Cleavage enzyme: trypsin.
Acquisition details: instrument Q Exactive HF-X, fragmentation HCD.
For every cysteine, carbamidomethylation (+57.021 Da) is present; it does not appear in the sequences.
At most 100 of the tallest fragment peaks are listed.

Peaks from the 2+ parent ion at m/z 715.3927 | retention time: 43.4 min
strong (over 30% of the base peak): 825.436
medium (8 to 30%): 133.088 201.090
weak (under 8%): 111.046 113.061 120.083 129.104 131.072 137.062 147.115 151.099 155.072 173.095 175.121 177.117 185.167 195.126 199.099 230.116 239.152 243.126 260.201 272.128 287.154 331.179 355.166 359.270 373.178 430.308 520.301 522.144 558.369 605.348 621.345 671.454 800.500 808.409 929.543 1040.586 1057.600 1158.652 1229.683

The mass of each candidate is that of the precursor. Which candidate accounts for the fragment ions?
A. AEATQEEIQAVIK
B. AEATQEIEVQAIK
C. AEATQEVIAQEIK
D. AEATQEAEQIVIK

Answer: A

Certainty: 99%
What each peak is: 201.090 b2, 929.543 y8, 173.095 a2, 272.128 b3, 800.500 y7, 1057.600 y9, 260.201 y2, 147.115 y1, 558.369 y5, 1158.652 y10, 671.454 y6, 129.104 y1-H2O, 1229.683 y11, 430.308 y4, 373.178 b4, 1040.586 y9-NH3, 520.301 y9-H2O^2+, 355.166 b4-H2O, 359.270 y3